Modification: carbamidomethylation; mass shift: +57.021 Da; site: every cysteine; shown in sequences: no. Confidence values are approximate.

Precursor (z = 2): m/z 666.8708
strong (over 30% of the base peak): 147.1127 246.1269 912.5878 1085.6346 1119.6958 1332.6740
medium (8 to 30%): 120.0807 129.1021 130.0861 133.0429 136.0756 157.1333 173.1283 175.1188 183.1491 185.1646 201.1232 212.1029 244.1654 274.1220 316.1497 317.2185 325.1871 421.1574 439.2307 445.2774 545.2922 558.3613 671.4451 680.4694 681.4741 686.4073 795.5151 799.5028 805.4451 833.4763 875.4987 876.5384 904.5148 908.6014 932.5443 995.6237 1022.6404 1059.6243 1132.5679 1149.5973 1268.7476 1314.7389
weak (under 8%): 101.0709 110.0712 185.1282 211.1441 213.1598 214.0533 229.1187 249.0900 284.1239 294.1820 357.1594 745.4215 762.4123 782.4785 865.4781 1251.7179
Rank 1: CLM[Oxidation]LQLLQGIK - near certain
Modified residues: oxidation on M3; Molecular formula: C58H105N15O16S2; Theoretical neutral mass: 1331.7305 Da; Error: -2.6 ppm; Share of listed intensity explained: 31%; Order taken from the database: C1-L2, G9-I10
Peak annotations:
ion	m/z
imm. Q	101.0709
y(1)-H2O	129.1021
y(1)-NH3	130.0861
a(1)	133.0429
y(1)	147.1127
a(2)	246.1269
b(2)	274.1220
y(3)	317.2185
b(3)-CH4SO	357.1594
b(3)	421.1574
y(4)	445.2774
y(5)	558.3613
y(6)	671.4451
y(7)-NH3	782.4785
y(7)	799.5028
y(8)	912.5878
y(9)-CH4SO	995.6237
y(9)	1059.6243

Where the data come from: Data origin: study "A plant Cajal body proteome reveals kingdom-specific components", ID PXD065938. This one is from Nicotiana benthamiana. The proteins underwent trypsin digestion. Peaks come from MaxQuant's processed lists, in which most multiply charged fragments are given as 1+.